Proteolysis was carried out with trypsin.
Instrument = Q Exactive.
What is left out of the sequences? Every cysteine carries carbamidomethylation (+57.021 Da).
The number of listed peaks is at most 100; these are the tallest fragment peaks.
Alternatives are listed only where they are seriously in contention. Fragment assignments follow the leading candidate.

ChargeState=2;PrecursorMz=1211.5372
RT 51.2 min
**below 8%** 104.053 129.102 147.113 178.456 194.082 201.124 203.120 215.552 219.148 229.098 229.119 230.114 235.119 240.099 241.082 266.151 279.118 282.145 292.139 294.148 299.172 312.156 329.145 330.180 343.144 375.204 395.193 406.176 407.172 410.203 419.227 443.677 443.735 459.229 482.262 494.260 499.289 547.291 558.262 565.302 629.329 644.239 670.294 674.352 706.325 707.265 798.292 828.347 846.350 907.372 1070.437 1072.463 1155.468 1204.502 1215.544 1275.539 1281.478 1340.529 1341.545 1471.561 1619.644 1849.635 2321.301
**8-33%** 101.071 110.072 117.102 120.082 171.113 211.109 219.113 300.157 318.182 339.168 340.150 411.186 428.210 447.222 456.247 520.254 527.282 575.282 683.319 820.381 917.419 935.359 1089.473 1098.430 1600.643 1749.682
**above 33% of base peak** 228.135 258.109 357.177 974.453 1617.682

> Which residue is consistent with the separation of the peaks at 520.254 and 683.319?
Difference 163.065, in line with tyrosine (Y) (residue mass 163.063).

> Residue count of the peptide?
22 residues in total.

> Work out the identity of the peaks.
y1 +K 147.113
y5 520.254
y6 +Y 683.319
y7 +H 820.381
y8 +P 917.419
y9 +G 974.453
y10 +D 1089.473
y11 +D 1204.502
y12 +A 1275.539
y15 +PMN 1617.682
b2 +VQ 228.135
b3 +E 357.177
b4 +V 456.247
b5 +A 527.282
b6 +F 674.352
y1-H2O 129.102
y10-NH3 1072.463
y15-NH3 1600.643
b2-NH3 211.109
b3-H2O 339.168
b3-NH3 340.150
a5 499.289
VA internal 171.113
EV-CO internal 201.124
AF internal 219.113
EV internal 229.119
QE-CO internal 230.114
PH internal 235.119
QE-H2O internal 240.099
QE internal 258.109
FM internal 279.118
EVA-H2O internal 282.145
GPH internal 292.139
EVA internal 300.157
VAF internal 318.182
PMN internal 343.144
EVAF internal 447.222
PMNADD internal 644.239
immonium Q 101.071
immonium M 104.053
immonium H 110.072
immonium F 120.082

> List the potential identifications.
{"VQEVAFMPMNADDGPHYGANMK": "very high"}